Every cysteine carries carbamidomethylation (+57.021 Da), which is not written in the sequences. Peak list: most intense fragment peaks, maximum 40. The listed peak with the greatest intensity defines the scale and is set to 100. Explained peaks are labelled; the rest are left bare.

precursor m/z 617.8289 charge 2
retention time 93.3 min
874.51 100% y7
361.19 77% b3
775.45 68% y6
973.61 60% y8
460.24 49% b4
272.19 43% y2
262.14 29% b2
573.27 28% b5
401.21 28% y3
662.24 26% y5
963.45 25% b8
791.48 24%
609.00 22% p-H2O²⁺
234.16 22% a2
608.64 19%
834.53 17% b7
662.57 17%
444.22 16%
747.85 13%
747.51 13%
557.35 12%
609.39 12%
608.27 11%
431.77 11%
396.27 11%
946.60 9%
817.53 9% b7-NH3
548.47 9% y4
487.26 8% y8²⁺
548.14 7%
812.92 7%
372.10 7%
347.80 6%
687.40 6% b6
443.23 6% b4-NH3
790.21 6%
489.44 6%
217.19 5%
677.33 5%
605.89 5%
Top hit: NFVVINFEPR
Assignment confidence: 0.99
Chemical formula: C58H87N15O15 | Calculated mass: 1233.6506 Da | Observed mass: 1233.643 Da

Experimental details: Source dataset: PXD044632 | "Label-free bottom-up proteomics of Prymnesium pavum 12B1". In terms of species, the sample is from Prymnesium parvum. Sample details: strain: 12B1; material: lyophilized cell pellet; extract: tryptic peptides (urea/SDS lysate). Proteolysis was carried out with trypsin. Peptides were fragmented with CID and the spectra were recorded on Orbitrap Fusion. MS2 resolution: low (0.5 m/z tolerance).